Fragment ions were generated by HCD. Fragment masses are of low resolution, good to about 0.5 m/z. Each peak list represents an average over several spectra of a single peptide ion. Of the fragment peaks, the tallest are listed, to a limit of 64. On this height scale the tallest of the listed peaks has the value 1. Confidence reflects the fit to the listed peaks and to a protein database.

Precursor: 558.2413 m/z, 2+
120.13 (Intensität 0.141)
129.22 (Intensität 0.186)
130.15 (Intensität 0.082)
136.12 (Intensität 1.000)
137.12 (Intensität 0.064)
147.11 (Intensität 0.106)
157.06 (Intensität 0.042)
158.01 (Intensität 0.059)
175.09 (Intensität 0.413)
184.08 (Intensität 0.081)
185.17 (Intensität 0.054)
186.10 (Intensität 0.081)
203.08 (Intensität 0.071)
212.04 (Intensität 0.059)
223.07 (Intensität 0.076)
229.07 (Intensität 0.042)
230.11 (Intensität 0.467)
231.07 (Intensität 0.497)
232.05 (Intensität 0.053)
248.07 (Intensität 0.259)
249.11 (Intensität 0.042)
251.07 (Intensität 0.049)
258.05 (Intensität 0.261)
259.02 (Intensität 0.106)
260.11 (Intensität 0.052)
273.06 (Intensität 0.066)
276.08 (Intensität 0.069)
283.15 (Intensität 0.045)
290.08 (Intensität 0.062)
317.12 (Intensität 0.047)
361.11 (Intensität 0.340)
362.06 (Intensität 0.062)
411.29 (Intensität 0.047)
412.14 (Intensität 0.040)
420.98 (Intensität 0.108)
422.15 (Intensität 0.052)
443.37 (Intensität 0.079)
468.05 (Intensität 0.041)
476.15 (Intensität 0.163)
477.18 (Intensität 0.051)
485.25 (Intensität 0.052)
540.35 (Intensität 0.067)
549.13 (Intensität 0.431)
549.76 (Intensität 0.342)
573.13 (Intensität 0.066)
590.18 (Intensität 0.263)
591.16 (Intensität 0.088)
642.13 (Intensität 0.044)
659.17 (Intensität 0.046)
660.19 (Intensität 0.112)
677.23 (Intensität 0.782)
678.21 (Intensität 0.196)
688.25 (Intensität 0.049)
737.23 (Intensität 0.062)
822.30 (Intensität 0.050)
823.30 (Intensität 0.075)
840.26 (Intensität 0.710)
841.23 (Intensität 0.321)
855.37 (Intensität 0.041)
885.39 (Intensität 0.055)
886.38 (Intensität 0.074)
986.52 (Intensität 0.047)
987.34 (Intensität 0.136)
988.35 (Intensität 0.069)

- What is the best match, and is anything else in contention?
  QFYSNDADR
Estimated confidence: very strong, 99%

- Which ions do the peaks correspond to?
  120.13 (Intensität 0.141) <imm(F)>
129.22 (Intensität 0.186) <?>
130.15 (Intensität 0.082) <?>
136.12 (Intensität 1.000) <imm(Y)>
137.12 (Intensität 0.064) <?>
147.11 (Intensität 0.106) <?>
157.06 (Intensität 0.042) <y1-H2O>
158.01 (Intensität 0.059) <y1-NH3>
175.09 (Intensität 0.413) <y1>
184.08 (Intensität 0.081) <?>
185.17 (Intensität 0.054) <?>
186.10 (Intensität 0.081) <?>
203.08 (Intensität 0.071) <?>
212.04 (Intensität 0.059) <?>
223.07 (Intensität 0.076) <?>
229.07 (Intensität 0.042) <?>
230.11 (Intensität 0.467) <?>
231.07 (Intensität 0.497) <?>
232.05 (Intensität 0.053) <?>
248.07 (Intensität 0.259) <a2>
249.11 (Intensität 0.042) <?>
251.07 (Intensität 0.049) <?>
258.05 (Intensität 0.261) <b2-H2O>
259.02 (Intensität 0.106) <?>
260.11 (Intensität 0.052) <?>
273.06 (Intensität 0.066) <y2-NH3>
276.08 (Intensität 0.069) <b2>
283.15 (Intensität 0.045) <?>
290.08 (Intensität 0.062) <y2>
317.12 (Intensität 0.047) <?>
361.11 (Intensität 0.340) <y3>
362.06 (Intensität 0.062) <y3 M+1>
411.29 (Intensität 0.047) <a3>
412.14 (Intensität 0.040) <?>
420.98 (Intensität 0.108) <b3-H2O or y7²⁺>
422.15 (Intensität 0.052) <?>
443.37 (Intensität 0.079) <?>
468.05 (Intensität 0.041) <?>
476.15 (Intensität 0.163) <y4>
477.18 (Intensität 0.051) <y4 M+1>
485.25 (Intensität 0.052) <?>
540.35 (Intensität 0.067) <?>
549.13 (Intensität 0.431) <prec-H2O²⁺>
549.76 (Intensität 0.342) <?>
573.13 (Intensität 0.066) <y5-NH3>
590.18 (Intensität 0.263) <y5>
591.16 (Intensität 0.088) <y5 M+1>
642.13 (Intensität 0.044) <?>
659.17 (Intensität 0.046) <y6-H2O>
660.19 (Intensität 0.112) <y6-NH3>
677.23 (Intensität 0.782) <y6>
678.21 (Intensität 0.196) <y6 M+1>
688.25 (Intensität 0.049) <?>
737.23 (Intensität 0.062) <b6-H2O>
822.30 (Intensität 0.050) <y7-H2O>
823.30 (Intensität 0.075) <y7-NH3>
840.26 (Intensität 0.710) <y7>
841.23 (Intensität 0.321) <y7 M+1>
855.37 (Intensität 0.041) <?>
885.39 (Intensität 0.055) <?>
886.38 (Intensität 0.074) <?>
986.52 (Intensität 0.047) <?>
987.34 (Intensität 0.136) <y8>
988.35 (Intensität 0.069) <y8 M+1>

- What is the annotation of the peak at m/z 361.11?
  Ion y3 is the peak at m/z 361.11: the last 3 residues (ADR), charge 1+.

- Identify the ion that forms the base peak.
  m/z 136.12 is due to imm(Y), that is, the immonium ion of tyrosine.